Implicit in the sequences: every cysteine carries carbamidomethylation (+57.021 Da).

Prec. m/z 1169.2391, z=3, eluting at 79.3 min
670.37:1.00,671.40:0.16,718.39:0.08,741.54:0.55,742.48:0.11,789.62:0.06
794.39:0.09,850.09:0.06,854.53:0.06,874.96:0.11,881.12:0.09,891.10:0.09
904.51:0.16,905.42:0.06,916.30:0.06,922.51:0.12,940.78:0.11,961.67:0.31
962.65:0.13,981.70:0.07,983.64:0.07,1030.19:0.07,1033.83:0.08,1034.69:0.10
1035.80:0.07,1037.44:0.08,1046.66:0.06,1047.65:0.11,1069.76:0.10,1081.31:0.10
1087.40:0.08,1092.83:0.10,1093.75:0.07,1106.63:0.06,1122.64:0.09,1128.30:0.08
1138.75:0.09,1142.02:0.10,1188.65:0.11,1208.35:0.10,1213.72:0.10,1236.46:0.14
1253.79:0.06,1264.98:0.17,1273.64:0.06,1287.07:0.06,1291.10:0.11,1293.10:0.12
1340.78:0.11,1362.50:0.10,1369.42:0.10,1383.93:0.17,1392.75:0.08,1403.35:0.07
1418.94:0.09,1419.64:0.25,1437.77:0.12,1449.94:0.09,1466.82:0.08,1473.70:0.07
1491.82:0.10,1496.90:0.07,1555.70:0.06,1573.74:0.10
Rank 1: GPIVM[Oxidation]VTNQWAGSDGDIVSAVTQAMGYAPIVGER
How sure: fairly confident
Alternatives: none
Theoretical neutral mass: 3504.7017 Da
Precursor mass error: -1.8 ppm
Explained intensity: 46%
Bonds covered: 11 of 33
Precursor neutral mass: 3504.695 Da
Interpreted peaks: 670.37 y6; 671.40 y6 iso1; 741.54 y7; 742.48 y7 iso1; 874.96 y17 2+; 904.51 y8; 905.42 y8 iso1; 961.67 y9; 962.65 y9 iso1; 1092.83 y10; 1093.75 y10 iso1; 1213.72 b11; 1253.79 b12-NH3; 1340.78 b13-NH3; 1392.75 y13; 1418.94 b28 2+; 1473.70 y14-H2O; 1491.82 y14; 1496.90 y29 2+; 1573.74 b31 2+

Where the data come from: The material is from Cutibacterium granulosum DSM 20700. The proteins were cleaved with trypsin. The measurements used Orbitrap Fusion Lumos as the mass spectrometer and CID for fragmentation. Low-resolution MS/MS; allow 0.5 m/z on fragment masses.